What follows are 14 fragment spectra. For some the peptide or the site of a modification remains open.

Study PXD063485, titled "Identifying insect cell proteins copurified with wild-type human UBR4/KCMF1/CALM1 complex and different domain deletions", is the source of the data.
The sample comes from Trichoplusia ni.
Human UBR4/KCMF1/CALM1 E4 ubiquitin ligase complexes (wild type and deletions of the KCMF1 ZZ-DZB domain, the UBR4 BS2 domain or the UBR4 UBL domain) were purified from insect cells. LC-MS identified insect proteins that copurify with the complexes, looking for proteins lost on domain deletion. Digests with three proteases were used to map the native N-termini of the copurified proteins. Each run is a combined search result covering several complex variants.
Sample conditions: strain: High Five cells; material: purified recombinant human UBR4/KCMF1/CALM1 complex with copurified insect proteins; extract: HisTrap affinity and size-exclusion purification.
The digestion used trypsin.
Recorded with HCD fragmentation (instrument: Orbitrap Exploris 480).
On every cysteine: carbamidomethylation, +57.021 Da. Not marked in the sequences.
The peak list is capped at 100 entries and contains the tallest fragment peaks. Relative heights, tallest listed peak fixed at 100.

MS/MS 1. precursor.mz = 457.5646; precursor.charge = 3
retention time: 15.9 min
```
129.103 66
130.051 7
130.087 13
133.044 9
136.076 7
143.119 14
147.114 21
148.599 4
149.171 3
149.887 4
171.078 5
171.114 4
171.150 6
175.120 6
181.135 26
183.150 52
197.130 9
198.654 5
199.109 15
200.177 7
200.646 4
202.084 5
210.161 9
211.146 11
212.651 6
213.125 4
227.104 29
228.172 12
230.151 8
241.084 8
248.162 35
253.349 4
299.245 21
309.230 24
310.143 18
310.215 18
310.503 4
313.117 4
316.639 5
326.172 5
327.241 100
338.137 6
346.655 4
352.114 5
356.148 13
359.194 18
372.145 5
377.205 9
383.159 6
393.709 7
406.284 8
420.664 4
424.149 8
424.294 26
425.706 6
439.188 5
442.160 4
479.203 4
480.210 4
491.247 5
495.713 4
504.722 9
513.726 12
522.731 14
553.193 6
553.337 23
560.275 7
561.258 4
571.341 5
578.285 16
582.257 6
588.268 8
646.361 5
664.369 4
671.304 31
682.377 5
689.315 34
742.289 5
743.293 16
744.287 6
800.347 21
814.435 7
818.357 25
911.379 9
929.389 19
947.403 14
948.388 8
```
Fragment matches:
- y(1), 147.114
- y(2), 248.162
- y(3), 377.205
- y(4), 491.247
- y(5), 578.285
- y(6), 689.315
- y(7), 818.357
- y(8), 947.403
- y(9)++, 522.731
- b(2), 228.172
- b(3), 327.241
- b(4), 424.294
- b(4)++, 212.651
- b(5), 553.337
- b(6), 682.377
- y(1)-H2O, 129.103
- y(1)-NH3, 130.087
- y(2)-H2O, 230.151
- y(3)-H2O, 359.194
- y(5)-H2O, 560.275
- y(5)-NH3, 561.258
- y(6)-H2O, 671.304
- y(7)-H2O, 800.347
- y(8)-H2O, 929.389
- y(9)-H2O++, 513.726
- b(2)-H2O, 210.161
- b(2)-NH3, 211.146
- b(3)-H2O, 309.230
- b(3)-NH3, 310.215
- b(4)-H2O, 406.284
- b(6)-H2O, 664.369
- a(2), 200.177
- a(3), 299.245
- int. VP, 197.130
- int. PE-CO, 199.109
- int. SN, 202.084
- int. PE, 227.104
- int. EE[-18.0106], 241.084
- int. E[-18.0106]SN, 313.117
- int. VPE, 326.172
- int. PEE-H2O, 338.137
- int. PEE, 356.148
- int. EE[-18.0106]SN, 442.160
Top hit: KVVPEEE[-18.0106]SNETK
ID confidence: 0.85
Modifications: dehydration on E7; Monoisotopic mass: 1369.6725 Da; Explained intensity: 69%; Protein: Venom dipeptidyl peptidase 4 (LOC113501552, A0A7E5WD01)

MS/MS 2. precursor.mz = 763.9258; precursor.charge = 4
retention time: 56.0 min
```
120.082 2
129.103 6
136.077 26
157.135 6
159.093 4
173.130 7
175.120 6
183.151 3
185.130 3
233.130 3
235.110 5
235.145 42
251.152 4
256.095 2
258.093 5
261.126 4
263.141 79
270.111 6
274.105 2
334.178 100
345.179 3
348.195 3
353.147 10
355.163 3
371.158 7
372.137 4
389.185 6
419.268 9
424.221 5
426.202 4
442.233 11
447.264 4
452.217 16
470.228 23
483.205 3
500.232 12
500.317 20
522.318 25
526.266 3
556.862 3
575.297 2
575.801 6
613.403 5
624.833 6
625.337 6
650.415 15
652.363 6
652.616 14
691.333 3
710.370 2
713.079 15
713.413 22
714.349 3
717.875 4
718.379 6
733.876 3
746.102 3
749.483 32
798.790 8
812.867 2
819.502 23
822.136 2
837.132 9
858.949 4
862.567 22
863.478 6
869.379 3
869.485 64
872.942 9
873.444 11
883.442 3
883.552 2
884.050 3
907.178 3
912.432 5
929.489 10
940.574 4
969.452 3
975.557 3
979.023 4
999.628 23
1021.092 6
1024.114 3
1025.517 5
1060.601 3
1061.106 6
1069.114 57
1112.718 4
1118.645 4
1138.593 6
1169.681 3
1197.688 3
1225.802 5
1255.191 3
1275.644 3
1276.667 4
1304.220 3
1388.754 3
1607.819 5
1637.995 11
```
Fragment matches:
- y(1), 175.120
- y(4), 522.318
- y(5), 650.415
- y(6), 749.483
- y(7), 862.567
- y(8), 999.628
- y(8)++, 500.317
- y(9), 1112.718
- y(9)++, 556.862
- y(10), 1225.802
- y(10)++, 613.403
- y(14), 1637.995
- y(14)++, 819.502
- y(15)++, 883.552
- y(16)++, 940.574
- y(18)++, 1069.114
- y(18)+++, 713.079
- y(19)++, 1118.645
- y(19)+++, 746.102
- y(21)++, 1197.688
- y(21)+++, 798.790
- y(22)++, 1255.191
- y(22)+++, 837.132
- y(23)+++, 869.485
- y(24)+++, 907.178
- b(2), 263.141
- b(3), 334.178
- b(4), 447.264
- y(18)-NH3++, 1060.601
- a(2), 235.145
- a(4), 419.268
- int. AL-CO, 157.135
- int. AL, 185.130
- int. YA, 235.110
- int. IH, 251.152
- int. N[+0.9840]GT-H2O, 256.095
- int. PC, 258.093
- int. PN[+0.9840]G, 270.111
- int. N[+0.9840]GT, 274.105
- int. YAL, 348.195
- int. PN[+0.9840]GT, 371.158
- int. PCN, 372.137
- int. PN[+0.9840]GTV, 470.228
- int. PCNK, 500.232
- int. PCNKPL, 710.370
- Imm-Y, 136.077
- y(18)+++ isotope, 713.413
- y(15)++ isotope, 884.050
- y(18)-NH3++ isotope, 1061.106
Top hit: VYALPN[+0.9840]GTVPCNKPLSDLIHLVKPHIR
ID confidence: 0.90
Modifications: deamidation on N6; Monoisotopic mass: 3051.6692 Da; Explained intensity: 74%; Protein: Proteasome activator complex subunit 3 isoform X1 (LOC113498463, A0A7E5W0X8)

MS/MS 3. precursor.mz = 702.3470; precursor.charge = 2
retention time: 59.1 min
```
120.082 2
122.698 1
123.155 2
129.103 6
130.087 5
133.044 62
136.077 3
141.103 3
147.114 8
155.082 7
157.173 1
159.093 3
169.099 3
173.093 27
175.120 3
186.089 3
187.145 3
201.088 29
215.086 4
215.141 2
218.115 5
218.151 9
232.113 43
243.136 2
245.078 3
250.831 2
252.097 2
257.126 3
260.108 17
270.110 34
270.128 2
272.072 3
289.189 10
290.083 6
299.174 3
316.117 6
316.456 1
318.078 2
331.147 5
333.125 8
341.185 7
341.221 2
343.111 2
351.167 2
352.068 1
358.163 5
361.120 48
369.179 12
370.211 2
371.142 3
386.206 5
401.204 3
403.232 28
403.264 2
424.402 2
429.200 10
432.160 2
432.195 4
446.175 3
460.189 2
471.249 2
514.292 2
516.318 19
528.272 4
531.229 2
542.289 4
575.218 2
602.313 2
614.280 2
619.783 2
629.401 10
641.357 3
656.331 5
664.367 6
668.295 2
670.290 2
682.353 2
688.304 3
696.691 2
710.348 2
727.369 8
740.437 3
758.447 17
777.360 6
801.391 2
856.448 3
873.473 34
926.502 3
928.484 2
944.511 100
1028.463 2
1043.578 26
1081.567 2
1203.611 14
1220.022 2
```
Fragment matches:
- y(1), 147.114
- y(2), 218.151
- y(3), 289.189
- y(4), 403.232
- y(5), 516.318
- y(6), 629.401
- y(7), 758.447
- y(8), 873.473
- y(9), 944.511
- y(10), 1043.578
- y(11), 1203.611
- y(11)++, 602.313
- b(2), 201.088
- b(3), 361.120
- b(4), 460.189
- b(5), 531.229
- y(1)-H2O, 129.103
- y(1)-NH3, 130.087
- y(4)-NH3, 386.206
- y(7)-H2O, 740.437
- y(8)-NH3, 856.448
- y(9)-H2O, 926.502
- b(3)-H2O, 343.111
- a(2), 173.093
- a(3), 333.125
- a(4), 432.195
- int. NA, 186.089
- int. EL-CO, 215.141
- int. CV-CO, 232.113
- int. EL, 243.136
- int. DE, 245.078
- int. NAA, 257.126
- int. CV, 260.108
- int. EC-H2O, 272.072
- int. EC, 290.083
- int. INA, 299.174
- int. ADE, 316.117
- int. CVA, 331.147
- int. LIN, 341.221
- int. DEL, 358.163
- int. INAA, 370.211
- int. ADEL, 429.200
- int. CVAD, 446.175
- int. DELI, 471.249
- Imm-C(cam), 133.044
Top hit: AECVADELINAAK
ID confidence: 0.99
Modifications: only the fixed ones; Monoisotopic mass: 1402.6762 Da; Explained intensity: 77%

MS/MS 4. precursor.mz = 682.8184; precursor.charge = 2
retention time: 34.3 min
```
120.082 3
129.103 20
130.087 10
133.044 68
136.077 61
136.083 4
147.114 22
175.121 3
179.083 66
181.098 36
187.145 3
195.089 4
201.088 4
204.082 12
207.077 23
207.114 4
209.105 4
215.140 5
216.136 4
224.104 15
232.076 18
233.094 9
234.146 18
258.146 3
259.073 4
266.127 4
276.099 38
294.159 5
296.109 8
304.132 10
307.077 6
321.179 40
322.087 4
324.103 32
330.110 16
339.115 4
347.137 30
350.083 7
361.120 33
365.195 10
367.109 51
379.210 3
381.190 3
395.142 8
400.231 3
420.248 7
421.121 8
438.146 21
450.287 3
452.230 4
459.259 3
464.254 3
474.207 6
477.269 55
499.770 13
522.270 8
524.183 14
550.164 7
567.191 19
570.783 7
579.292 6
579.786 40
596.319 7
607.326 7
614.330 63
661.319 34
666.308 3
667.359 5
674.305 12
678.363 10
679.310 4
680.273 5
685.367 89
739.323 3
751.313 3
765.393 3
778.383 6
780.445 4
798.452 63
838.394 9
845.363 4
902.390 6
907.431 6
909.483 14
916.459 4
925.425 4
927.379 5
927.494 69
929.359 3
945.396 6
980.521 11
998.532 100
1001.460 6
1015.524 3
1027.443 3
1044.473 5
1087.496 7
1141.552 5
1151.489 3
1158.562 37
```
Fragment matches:
- y(1), 147.114
- y(2), 234.146
- y(3), 321.179
- y(4), 420.248
- y(5), 477.269
- y(6), 614.330
- y(7), 685.367
- y(8), 798.452
- y(9), 927.494
- y(9)++, 464.254
- y(10), 998.532
- y(10)++, 499.770
- y(11), 1158.562
- y(11)++, 579.786
- b(1), 207.077
- b(2), 367.109
- b(3), 438.146
- b(4), 567.191
- b(5), 680.273
- b(6), 751.313
- b(8), 945.396
- y(1)-H2O, 129.103
- y(1)-NH3, 130.087
- y(2)-H2O, 216.136
- y(5)-H2O, 459.259
- y(6)-H2O, 596.319
- y(7)-H2O, 667.359
- y(8)-H2O, 780.445
- y(9)-H2O, 909.483
- y(10)-H2O, 980.521
- y(11)-H2O++, 570.783
- b(8)-H2O, 927.379
- a(1), 179.083
- a(2), 339.115
- prec-NH3++, 674.305
- int. HG, 195.089
- int. AE, 201.088
- int. CA-CO, 204.082
- int. AH, 209.105
- int. CA, 232.076
- int. AHG, 266.127
- int. HGV, 294.159
- int. CAE, 361.120
- int. AHGV, 365.195
- int. IAHG, 379.210
- int. HGVS, 381.190
- int. CAEI, 474.207
- Imm-C(cam), 133.044
- Imm-Y, 136.077
Top hit: [+43.0058]-YCAEIAHGVSSK
ID confidence: 0.80

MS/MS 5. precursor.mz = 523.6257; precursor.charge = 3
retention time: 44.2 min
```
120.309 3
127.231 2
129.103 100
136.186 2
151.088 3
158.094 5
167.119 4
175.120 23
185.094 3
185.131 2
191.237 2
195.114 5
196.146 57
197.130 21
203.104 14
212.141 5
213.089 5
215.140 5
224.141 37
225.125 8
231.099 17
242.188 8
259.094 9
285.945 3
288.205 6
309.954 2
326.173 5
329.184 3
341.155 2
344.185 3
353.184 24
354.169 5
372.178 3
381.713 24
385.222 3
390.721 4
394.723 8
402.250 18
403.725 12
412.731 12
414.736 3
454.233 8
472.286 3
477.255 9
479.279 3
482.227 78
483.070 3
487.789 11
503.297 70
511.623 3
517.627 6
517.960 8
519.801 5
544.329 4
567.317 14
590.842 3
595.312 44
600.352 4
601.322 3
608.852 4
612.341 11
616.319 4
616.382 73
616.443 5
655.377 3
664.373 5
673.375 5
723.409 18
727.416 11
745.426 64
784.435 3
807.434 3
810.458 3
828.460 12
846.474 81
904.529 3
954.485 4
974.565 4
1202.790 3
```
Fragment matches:
- y(1), 175.120
- y(2), 288.205
- y(3), 402.250
- y(4), 503.297
- y(5), 616.382
- y(6), 745.426
- y(7), 846.474
- y(8), 974.565
- y(8)++, 487.789
- y(9)++, 544.329
- y(10)++, 608.852
- y(11)++, 664.373
- b(3), 353.184
- b(4), 482.227
- b(5), 595.312
- b(6), 723.409
- b(7)++, 412.731
- b(8)++, 477.255
- y(1)-NH3, 158.094
- y(3)-NH3, 385.222
- y(6)-H2O, 727.416
- y(7)-H2O, 828.460
- y(7)-H2O++, 414.736
- y(8)-NH3++, 479.279
- b(2)-H2O, 224.141
- b(2)-NH3, 225.125
- b(7)-NH3, 807.434
- b(7)-H2O++, 403.725
- a(4), 454.233
- a(5), 567.317
- prec-H2O+++, 517.627
- prec-NH3+++, 517.960
- int. LT-H2O, 197.130
- int. TE-CO, 203.104
- int. TE-H2O, 213.089
- int. LT, 215.140
- int. TE, 231.099
- int. LK, 242.188
- int. TEL-H2O, 326.173
- int. LTN, 329.184
- int. TEL, 344.185
- int. LE[-18.0106]E, 354.169
Top hit: QLE[-18.0106]ELKTELTNLR
ID confidence: 0.60
Other candidates: QLEE[-18.0106]LKTELTNLR (0.30)
Same sequence; the site is what is uncertain.
Protein: Large ribosomal subunit protein uL29 (LOC113501556, A0A7E5WEG5)

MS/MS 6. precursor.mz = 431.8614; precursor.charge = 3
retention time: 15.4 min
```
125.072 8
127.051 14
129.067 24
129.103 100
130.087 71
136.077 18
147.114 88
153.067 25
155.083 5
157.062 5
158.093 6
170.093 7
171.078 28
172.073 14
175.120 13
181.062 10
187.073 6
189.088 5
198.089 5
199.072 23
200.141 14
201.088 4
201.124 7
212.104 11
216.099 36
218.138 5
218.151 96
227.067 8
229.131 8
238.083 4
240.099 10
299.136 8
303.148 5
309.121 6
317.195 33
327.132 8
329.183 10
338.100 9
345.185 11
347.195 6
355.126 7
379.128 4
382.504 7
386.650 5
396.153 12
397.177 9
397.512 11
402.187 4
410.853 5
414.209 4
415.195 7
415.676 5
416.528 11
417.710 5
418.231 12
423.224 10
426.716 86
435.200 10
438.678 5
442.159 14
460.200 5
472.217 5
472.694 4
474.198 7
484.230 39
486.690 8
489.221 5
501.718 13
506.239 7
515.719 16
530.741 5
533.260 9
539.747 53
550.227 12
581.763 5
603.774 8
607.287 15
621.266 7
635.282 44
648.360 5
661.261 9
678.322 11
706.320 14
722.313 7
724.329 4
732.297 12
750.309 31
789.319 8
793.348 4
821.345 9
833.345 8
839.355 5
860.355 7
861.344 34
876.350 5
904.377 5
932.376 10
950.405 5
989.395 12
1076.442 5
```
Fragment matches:
- y(1), 147.114
- y(2), 218.151
- y(3), 347.195
- y(4), 418.231
- y(5), 533.260
- y(6)++, 345.185
- y(7)++, 426.716
- y(8)++, 484.230
- b(2), 199.072
- b(3), 327.132
- b(4), 442.159
- b(7), 876.350
- b(7)++, 438.678
- b(8)++, 474.198
- b(9), 1076.442
- y(1)-H2O, 129.103
- y(1)-NH3, 130.087
- y(2)-H2O, 200.141
- y(2)-NH3, 201.124
- y(3)-H2O, 329.183
- y(7)-H2O++, 417.710
- y(9)-NH3++, 539.747
- b(2)-H2O, 181.062
- b(3)-H2O, 309.121
- a(2), 171.078
- a(3), 299.136
- int. DA, 187.073
- int. AE, 201.088
- int. T[-18.0106]Q, 212.104
- int. DYR, 435.200
- int. RDAE, 472.217
- int. YRDA, 506.239
- int. DYRD, 550.227
- Imm-Y, 136.077
Top hit: DT[-18.0106]QDYRDAEAK
ID confidence: 0.60
Other candidates: D[-18.0106]TQDYRDAEAK (0.30)
Same sequence; the site is what is uncertain.
Protein: Ataxin-2-like protein (LOC113495904, A0A7E5VQT9)

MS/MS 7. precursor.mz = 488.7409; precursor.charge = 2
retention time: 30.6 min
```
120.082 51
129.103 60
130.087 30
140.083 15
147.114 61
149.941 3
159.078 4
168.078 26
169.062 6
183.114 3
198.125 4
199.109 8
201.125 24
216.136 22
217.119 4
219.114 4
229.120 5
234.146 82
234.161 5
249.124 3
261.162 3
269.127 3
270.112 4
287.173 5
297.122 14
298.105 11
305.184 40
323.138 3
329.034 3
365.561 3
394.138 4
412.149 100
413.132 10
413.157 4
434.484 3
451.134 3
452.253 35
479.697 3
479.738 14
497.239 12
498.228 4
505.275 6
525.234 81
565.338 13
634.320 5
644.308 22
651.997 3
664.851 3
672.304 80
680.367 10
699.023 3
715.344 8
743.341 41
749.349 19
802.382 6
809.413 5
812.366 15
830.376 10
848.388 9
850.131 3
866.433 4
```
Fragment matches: -
Top hit: no peptide assigned

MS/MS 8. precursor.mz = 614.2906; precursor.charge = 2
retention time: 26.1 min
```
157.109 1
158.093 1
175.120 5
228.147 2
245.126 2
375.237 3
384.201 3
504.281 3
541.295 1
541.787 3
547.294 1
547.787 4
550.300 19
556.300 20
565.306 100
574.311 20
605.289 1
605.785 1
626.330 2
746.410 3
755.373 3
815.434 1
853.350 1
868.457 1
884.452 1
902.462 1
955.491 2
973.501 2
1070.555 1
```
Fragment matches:
- y(1), 175.120
- y(3), 375.237
- y(4), 504.281
- y(6), 746.410
- b(2), 228.147
- b(7), 853.350
- y(1)-H2O, 157.109
- y(1)-NH3, 158.093
- y(2)-NH3, 245.126
- y(7)-H2O, 815.434
- y(8)-H3PO4, 902.462
- y(9)-H3PO4, 973.501
- b(4)-H3PO4, 384.201
- b(6)-H3PO4, 626.330
- b(7)-H3PO4, 755.373
- b(8)-H3PO4, 868.457
- b(9)-H3PO4, 955.491
- prec-H3PO4++, 565.306
- prec-H2O++, 605.289
- prec-NH3++, 605.785
Top hit: RAS[+79.9663]SLEELSR
ID confidence: 0.55
Other candidates: RASS[+79.9663]LEELSR (0.45)
Same sequence; the site is what is uncertain.

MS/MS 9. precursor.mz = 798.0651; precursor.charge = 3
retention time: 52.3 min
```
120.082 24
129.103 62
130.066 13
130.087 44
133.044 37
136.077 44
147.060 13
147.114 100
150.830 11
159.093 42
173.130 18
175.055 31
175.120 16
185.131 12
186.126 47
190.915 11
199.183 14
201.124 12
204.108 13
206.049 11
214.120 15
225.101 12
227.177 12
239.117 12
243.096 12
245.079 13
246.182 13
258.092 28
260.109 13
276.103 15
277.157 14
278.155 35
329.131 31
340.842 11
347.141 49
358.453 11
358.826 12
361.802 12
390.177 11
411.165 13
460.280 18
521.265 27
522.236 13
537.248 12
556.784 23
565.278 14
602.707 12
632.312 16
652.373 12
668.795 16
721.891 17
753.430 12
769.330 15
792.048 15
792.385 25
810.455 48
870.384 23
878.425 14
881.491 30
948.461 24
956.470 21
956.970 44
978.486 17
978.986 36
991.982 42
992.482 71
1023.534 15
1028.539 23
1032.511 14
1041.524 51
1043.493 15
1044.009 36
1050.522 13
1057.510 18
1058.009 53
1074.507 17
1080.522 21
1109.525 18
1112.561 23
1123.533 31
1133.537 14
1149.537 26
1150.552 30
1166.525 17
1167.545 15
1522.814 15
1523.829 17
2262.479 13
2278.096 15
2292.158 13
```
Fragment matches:
- y(1), 147.114
- y(2), 246.182
- y(3)++, 173.130
- y(4), 460.280
- y(7), 753.430
- y(8), 810.455
- y(9), 881.491
- y(10), 1041.524
- y(10)++, 521.265
- y(11), 1112.561
- y(11)++, 556.784
- y(15), 1522.814
- y(20)++, 1023.534
- b(1), 175.055
- b(2), 276.103
- b(3), 347.141
- b(7), 769.330
- b(8), 870.384
- b(10), 1080.522
- b(11), 1167.545
- y(1)-H2O, 129.103
- y(1)-NH3, 130.087
- b(2)-H2O, 258.092
- b(3)-H2O, 329.131
- b(11)-H2O, 1149.537
- a(1), 147.060
- int. GDHT, 411.165
- Imm-C(cam), 133.044
- y(15) isotope, 1523.829
Top hit: [+43.0058]-MTALGDHTPLSLACAGGHVDVVK
ID confidence: 0.85
Modifications: carbamylation on the N-terminus; Monoisotopic mass: 2391.1675 Da; Explained intensity: 41%; Protein: Ankyrin repeat domain-containing protein 17 isoform X1 (LOC113496677, A0A7E5VUF2)

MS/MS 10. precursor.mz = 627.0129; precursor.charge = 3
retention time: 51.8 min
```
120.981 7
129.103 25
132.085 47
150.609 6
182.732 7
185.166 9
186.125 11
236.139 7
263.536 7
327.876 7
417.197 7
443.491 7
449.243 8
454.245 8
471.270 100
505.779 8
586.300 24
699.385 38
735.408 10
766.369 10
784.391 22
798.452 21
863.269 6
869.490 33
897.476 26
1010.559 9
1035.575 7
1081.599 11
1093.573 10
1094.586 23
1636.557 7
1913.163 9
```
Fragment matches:
- y(4), 471.270
- y(4)++, 236.139
- y(5), 586.300
- y(6), 699.385
- y(7), 798.452
- y(8), 869.490
- b(8), 784.391
- b(9), 897.476
- b(9)++, 449.243
- b(10), 1010.559
- b(10)++, 505.779
- b(11), 1081.599
- y(4)-NH3, 454.245
- int. GK, 186.125
Top hit: IGKPSEN[+0.9840]GILAVIDPQAR
ID confidence: 0.80

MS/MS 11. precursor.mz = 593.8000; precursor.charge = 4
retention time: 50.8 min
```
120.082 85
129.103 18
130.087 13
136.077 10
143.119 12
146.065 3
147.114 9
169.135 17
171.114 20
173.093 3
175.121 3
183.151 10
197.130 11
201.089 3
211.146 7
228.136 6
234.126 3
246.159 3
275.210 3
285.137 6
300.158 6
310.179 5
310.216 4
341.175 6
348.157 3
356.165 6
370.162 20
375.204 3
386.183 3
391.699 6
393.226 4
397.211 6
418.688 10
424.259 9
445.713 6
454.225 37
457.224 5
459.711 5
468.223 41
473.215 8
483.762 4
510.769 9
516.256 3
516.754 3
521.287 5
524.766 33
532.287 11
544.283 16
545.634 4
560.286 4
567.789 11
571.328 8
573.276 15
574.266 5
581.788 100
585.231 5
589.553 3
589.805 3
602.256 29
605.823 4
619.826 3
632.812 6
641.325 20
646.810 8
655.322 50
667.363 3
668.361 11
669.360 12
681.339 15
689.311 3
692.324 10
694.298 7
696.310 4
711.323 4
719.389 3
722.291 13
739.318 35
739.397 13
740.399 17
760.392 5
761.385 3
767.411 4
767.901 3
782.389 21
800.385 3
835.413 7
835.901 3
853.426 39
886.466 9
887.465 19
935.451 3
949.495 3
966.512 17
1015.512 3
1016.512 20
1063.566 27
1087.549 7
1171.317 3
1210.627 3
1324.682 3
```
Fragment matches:
- y(1), 147.114
- y(2), 310.179
- y(3), 397.211
- y(4), 544.283
- y(5), 681.339
- y(5)++, 341.175
- y(6), 782.389
- y(6)++, 391.699
- y(7), 853.426
- y(8), 966.512
- y(8)++, 483.762
- y(9), 1063.566
- y(9)++, 532.287
- y(10), 1210.627
- y(10)++, 605.823
- y(11), 1324.682
- y(12)++, 719.389
- b(4), 473.215
- b(5), 602.256
- b(6), 739.318
- b(6)++, 370.162
- b(7)++, 418.688
- b(8)++, 468.223
- b(9)++, 524.766
- b(10)++, 581.788
- b(11)++, 655.322
- b(13)++, 760.392
- y(1)-H2O, 129.103
- y(1)-NH3, 130.087
- y(7)-H2O, 835.413
- b(5)-NH3, 585.231
- b(6)-NH3, 722.291
- b(8)-NH3++, 459.711
- b(9)-NH3++, 516.256
- b(10)-NH3++, 573.276
- b(11)-NH3++, 646.810
- a(5), 574.266
- a(6), 711.323
- prec-NH3++++, 589.553
- int. PV-CO, 169.135
- int. AT, 173.093
- int. PL-CO, 183.151
- int. PV, 197.130
- int. PL, 211.146
- int. IN, 228.136
- int. HF, 285.137
- int. PVI, 310.216
- int. INF, 375.204
- int. THF, 386.183
- int. PVIN, 424.259
- int. ATHF, 457.224
- int. PVINF, 571.328
- int. PLATHF, 667.363
- Imm-F, 120.082
- Imm-Y, 136.077
- b(9)-NH3++ isotope, 516.754
- prec-NH3++++ isotope, 589.805
Top hit: [+43.0058]-RGSEEHPVINFPLATHFSYK
ID confidence: 0.70

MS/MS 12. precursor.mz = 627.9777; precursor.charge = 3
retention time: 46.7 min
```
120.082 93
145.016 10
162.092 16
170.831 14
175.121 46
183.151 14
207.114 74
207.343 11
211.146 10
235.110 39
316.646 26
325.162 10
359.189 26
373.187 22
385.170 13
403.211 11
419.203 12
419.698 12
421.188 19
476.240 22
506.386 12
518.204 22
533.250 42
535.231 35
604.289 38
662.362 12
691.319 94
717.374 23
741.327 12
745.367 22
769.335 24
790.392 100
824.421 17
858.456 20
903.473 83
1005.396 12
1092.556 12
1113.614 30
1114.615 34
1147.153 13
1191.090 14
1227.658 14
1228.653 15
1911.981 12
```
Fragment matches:
- y(1), 175.121
- y(4), 533.250
- y(5), 604.289
- y(6), 691.319
- y(7), 790.392
- y(8), 903.473
- y(10), 1113.614
- y(11), 1227.658
- y(15)++, 824.421
- b(2), 235.110
- b(7), 769.335
- b(7)++, 385.170
- b(10), 1092.556
- a(2), 207.114
- int. PI-CO, 183.151
- int. PI, 211.146
- int. PN[+0.9840]HA, 421.188
- int. PN[+0.9840]HAN, 535.231
- Imm-F, 120.082
- y(10) isotope, 1114.615
- y(11) isotope, 1228.653
Top hit: FSPN[+0.9840]HANPIIVSAGWDR
ID confidence: 0.75
Other candidates: FSPNHAN[+0.9840]PIIVSAGWDR (0.20)
Same sequence; the site is what is uncertain.
Protein: Small ribosomal subunit protein RACK1 (LOC113499550, A0A7E5W5F8)

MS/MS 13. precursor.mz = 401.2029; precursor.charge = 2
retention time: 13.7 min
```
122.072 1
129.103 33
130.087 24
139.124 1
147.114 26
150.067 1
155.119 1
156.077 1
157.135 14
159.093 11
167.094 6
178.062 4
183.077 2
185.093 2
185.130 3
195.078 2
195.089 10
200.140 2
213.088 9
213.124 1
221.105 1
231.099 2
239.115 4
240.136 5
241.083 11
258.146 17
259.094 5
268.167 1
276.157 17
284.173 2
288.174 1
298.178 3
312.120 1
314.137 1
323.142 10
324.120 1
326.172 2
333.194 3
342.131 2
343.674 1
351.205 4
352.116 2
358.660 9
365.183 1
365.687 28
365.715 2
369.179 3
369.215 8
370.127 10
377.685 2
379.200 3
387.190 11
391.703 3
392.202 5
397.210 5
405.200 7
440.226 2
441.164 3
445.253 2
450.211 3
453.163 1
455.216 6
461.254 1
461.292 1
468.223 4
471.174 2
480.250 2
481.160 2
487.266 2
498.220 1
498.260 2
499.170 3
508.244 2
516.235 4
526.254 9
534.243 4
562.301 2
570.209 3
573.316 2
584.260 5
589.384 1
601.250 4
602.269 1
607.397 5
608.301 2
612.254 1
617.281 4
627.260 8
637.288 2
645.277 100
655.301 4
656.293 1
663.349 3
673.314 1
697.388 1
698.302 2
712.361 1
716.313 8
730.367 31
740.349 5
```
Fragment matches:
- y(1), 147.114
- y(2), 276.157
- y(3), 405.200
- y(4), 534.243
- y(5), 617.281
- y(6), 730.367
- y(6)++, 365.687
- b(2), 185.130
- b(3), 268.167
- b(4), 397.210
- b(5), 526.254
- b(6), 655.301
- y(1)-H2O, 129.103
- y(1)-NH3, 130.087
- y(2)-H2O, 258.146
- y(3)-H2O, 387.190
- y(4)-H2O, 516.235
- y(6)-H2O, 712.361
- b(4)-H2O, 379.200
- b(5)-H2O, 508.244
- b(6)-H2O, 637.288
- a(2), 157.135
- a(4), 369.215
- a(5), 498.260
- prec-H2O++, 392.202
- int. T[-18.0106]EE-H2O, 324.120
- int. IT[-18.0106]E, 326.172
- int. T[-18.0106]EE, 342.131
- int. IT[-18.0106]EE, 455.216
- int. T[-18.0106]EEE, 471.174
Top hit: AIT[-18.0106]EEEK
ID confidence: 0.60
Other candidates: AITE[-18.0106]EEK (0.20); AITEE[-18.0106]EK (0.05)
Same sequence; the site is what is uncertain.
Protein: 60S ribosomal protein L13 (LOC113497028, A0A7E5VV98)

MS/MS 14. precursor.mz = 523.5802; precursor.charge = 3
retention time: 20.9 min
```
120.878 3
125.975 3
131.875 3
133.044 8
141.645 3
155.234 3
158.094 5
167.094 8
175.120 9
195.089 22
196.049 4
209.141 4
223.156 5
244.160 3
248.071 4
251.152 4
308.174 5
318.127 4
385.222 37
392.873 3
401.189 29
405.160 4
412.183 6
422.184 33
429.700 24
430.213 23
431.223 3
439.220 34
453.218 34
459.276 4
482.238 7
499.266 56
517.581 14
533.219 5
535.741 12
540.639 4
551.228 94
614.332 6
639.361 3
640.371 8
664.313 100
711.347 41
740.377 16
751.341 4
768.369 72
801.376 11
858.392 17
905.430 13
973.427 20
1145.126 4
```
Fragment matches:
- y(1), 175.120
- y(3), 422.184
- y(4), 551.228
- y(5), 664.313
- y(6), 801.376
- y(6)++, 401.189
- y(7), 858.392
- y(7)++, 429.700
- y(8), 973.427
- y(9)++, 535.741
- b(3), 385.222
- b(4), 499.266
- b(6), 711.347
- b(7), 768.369
- b(8), 905.430
- b(8)++, 453.218
- y(1)-NH3, 158.094
- y(2)-NH3, 318.127
- y(3)-NH3, 405.160
- y(4)-H2O, 533.219
- b(4)-NH3, 482.238
- b(7)-NH3, 751.341
- a(7), 740.377
- prec-H2O+++, 517.581
- int. GH-CO, 167.094
- int. GH, 195.089
- int. HI-CO, 223.156
- int. SC, 248.071
- int. HI, 251.152
- int. GHI, 308.174
- Imm-C(cam), 133.044
Top hit: RLDNPN[+0.9840]GHIESCR
ID confidence: 0.99
Modifications: deamidation on N6; Monoisotopic mass: 1567.7161 Da; Explained intensity: 85%; Protein: Protein 4.1 homolog isoform X1 (LOC113494423, A0A7E5VJS5)